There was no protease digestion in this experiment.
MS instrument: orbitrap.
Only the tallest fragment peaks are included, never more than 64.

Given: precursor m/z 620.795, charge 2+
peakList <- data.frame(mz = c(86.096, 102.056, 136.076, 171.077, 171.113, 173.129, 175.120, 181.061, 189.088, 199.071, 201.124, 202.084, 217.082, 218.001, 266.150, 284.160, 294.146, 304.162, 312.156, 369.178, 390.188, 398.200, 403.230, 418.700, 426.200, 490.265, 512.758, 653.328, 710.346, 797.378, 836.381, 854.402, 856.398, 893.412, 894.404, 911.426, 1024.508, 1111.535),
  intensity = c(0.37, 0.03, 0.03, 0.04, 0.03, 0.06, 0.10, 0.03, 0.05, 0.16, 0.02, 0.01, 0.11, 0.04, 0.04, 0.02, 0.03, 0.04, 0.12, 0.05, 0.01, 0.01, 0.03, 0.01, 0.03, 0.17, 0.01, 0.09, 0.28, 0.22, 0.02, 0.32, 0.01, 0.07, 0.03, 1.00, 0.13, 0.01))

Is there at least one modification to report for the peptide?
No, none to report.

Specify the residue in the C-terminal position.
Arginine, symbol R.

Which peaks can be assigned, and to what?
[(911.426, "y9"), (86.096, "immonium L/I"), (854.402, "y8"), (710.346, "y6"), (797.378, "y7"), (490.265, "y4"), (199.071, "b2-H2O"), (1024.508, "y10"), (312.156, "b3-H2O"), (217.082, "b2"), (175.120, "y1"), (653.328, "y5"), (893.412, "y9-H2O"), (173.129, "internal-SL-CO"), (189.088, "a2"), (369.178, "b4-H2O"), (304.162, "y2"), (426.200, "b5-H2O"), (894.404, "y9-NH3"), (403.230, "y3"), (136.076, "immonium Y"), (102.056, "a1"), (171.113, "internal-LG"), (201.124, "internal-SL"), (836.381, "y8-H2O"), (418.700, "y8-H2O++"), (202.084, "internal-GGS"), (512.758, "y10++"), (390.188, "y7-H2O++"), (1111.535, "y11")]

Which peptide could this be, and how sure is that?
ESLGGSGYSVER, 0.99